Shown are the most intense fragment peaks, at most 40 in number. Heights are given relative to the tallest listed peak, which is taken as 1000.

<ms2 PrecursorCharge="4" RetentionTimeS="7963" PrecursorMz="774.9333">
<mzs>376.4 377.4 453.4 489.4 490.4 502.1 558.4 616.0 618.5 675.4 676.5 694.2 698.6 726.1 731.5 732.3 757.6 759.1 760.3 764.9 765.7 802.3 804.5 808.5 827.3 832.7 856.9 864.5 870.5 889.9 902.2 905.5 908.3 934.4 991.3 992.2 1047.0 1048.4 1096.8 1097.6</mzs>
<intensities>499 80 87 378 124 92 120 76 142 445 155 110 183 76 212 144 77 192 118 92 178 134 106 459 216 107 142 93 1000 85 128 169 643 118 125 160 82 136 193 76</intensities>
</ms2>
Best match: LGM[+15.9949]IVDK[+229.1629]IDADK[+229.1629]DGFVTEGELK[+229.1629]
Confidence in the match: confident, 99%
Modified residues: oxidation on M3, a TMT 6/10/11-plex tag on K7, a TMT 6/10/11-plex tag on K12 and a TMT 6/10/11-plex tag on K22; Chemical formula: C129[13C]12H233N28[15N]3O43S; Monoisotopic mass: 3095.7033 Da; Intensity explained: 70%; Bonds covered: 11 of 21; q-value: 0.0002; Precursor neutral mass: 3095.704 Da; Order taken from the database: L1-V5, D6-K7, A10-F15
Peak identities:
mz,ion
376.4,y1
377.4,y1 iso1
453.4,y6++
489.4,y2
490.4,y2 iso1
502.1,b7++
558.4,b8++
616.0,b9++
618.5,y3
675.4,y4
676.5,y4 iso1
731.5,b16+++
804.5,y5
808.5,b18+++
856.9,y17+++
870.5,b20+++
905.5,y6
908.3,b21+++
934.4,y13++
1047.0,b15++
1048.4,y15++
1096.8,b16++

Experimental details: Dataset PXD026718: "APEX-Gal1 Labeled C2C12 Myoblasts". The sample comes from Mus musculus. The study looks for cell-surface interaction partners of the glycan binding protein galectin-1 in mouse myoblasts, since these interactions influence myogenic differentiation. A proximity labeling (APEX) galectin-1 construct biotinylated nearby proteins, which were enriched on streptavidin and quantified by TMT-multiplexed LC-MS/MS. Sample details: strain: C2C12; material: myoblast cells; treatment: APEX-galectin-1 proximity labeling; extract: streptavidin enrichment of biotinylated proteins. Proteins were proteolysed with trypsin. Mass spectrometer Orbitrap Fusion, fragmentation CID. Fragment tolerance: 0.5 m/z.